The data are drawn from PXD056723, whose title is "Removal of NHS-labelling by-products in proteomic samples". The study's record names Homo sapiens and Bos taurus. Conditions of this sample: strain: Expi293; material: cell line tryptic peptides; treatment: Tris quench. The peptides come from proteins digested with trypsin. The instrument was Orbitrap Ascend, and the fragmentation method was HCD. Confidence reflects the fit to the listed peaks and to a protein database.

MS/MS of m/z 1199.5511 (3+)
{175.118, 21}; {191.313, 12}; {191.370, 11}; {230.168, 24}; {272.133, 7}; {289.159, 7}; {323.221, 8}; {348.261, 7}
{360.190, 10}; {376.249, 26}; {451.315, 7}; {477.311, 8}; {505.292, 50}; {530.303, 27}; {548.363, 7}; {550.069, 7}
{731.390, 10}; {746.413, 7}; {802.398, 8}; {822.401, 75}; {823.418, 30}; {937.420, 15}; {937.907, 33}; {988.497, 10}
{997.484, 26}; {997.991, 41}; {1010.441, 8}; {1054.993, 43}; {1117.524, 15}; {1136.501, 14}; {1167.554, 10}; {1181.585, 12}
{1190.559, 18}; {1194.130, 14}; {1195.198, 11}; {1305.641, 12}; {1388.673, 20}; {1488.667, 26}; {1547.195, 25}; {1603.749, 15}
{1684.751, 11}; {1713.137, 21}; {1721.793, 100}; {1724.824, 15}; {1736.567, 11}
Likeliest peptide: [TMTpro]-AEPEAGEEQAGDDRDSGGPVLQFDYEAVANR (good, 90%)
Formula: C145[13C]7H231N41[15N]2O58 | Theoretical neutral mass: 3595.6624 Da | Matched intensity: 53% | Protein's organism: Homo sapiens | Observed mass: 3595.631 Da
Marked peaks:
m/z 175.118: y1
m/z 289.159: y2
m/z 360.190: y3
m/z 530.303: y5
m/z 822.401: y7
m/z 937.420: y8
m/z 997.484: y18^2
m/z 1054.993: y19^2
m/z 376.249: b1
m/z 505.292: b2
m/z 731.390: b4
m/z 988.497: b7
m/z 1117.524: b8
m/z 1488.667: b12
m/z 937.907: b15^2
m/z 1136.501: b20^2
m/z 272.133: y2-17
m/z 1167.554: y22-18^2
m/z 348.261: a1
m/z 997.991: y18^2 M+1